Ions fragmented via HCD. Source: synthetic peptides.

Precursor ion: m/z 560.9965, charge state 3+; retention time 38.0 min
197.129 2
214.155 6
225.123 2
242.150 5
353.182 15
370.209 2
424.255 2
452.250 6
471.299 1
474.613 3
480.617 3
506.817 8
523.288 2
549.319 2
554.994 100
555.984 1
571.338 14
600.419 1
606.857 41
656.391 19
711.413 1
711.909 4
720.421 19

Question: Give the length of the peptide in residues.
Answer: Residues: 15.

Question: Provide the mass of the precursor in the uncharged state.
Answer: Neutral mass: 1679.968 Da; formula: (m/z − 1.00728) × 3.

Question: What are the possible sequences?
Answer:
1. QIQVAEAQNVLKIAR, near certain, 99%

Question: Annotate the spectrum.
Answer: 214.155 is a2, 225.123 is b2-NH3, 242.150 is b2, 353.182 is b3-NH3, 370.209 is b3, 452.250 is b4-NH3, 471.299 is y8++, 480.617 is y13+++, 506.817 is y9++, 523.288 is b5-NH3, 554.994 is precursor-H2O+++, 571.338 is y10++, 600.419 is y5, 606.857 is y11++, 656.391 is y12++, 711.413 is y13-H2O++, 711.909 is y13-NH3++, 720.421 is y13++